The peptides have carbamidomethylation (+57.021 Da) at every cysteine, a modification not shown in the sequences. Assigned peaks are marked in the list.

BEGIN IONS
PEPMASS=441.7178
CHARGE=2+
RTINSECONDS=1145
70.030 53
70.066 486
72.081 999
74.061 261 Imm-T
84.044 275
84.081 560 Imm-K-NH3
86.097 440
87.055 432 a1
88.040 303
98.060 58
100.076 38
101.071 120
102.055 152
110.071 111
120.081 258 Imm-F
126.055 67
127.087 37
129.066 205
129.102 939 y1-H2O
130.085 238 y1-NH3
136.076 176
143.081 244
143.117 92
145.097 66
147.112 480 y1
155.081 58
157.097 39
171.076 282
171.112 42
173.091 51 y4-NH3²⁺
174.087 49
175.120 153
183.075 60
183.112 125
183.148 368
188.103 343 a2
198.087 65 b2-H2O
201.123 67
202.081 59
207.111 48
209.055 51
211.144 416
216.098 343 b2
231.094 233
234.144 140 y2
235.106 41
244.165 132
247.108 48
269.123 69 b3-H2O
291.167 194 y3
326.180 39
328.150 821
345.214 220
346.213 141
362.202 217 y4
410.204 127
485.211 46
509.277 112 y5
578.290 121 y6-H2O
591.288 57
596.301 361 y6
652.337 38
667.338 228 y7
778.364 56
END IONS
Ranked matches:
1. NTASFAGSK: very high, 99%
Mods: none; Elemental formula: C37H59N11O14; Calculated monoisotopic mass: 881.4243 Da; Intensity explained: 41%; Bonds covered: 7 of 8; Protein match: Nuclear localization sequence-binding protein (NSR1, P27476); Protein's organism: Saccharomyces cerevisiae

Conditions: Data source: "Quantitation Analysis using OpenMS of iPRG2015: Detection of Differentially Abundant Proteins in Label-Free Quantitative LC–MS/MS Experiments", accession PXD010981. The specimen is from Saccharomyces cerevisiae. Digestion enzyme: trypsin. The spectra come from Q Exactive, and fragmentation was by HCD.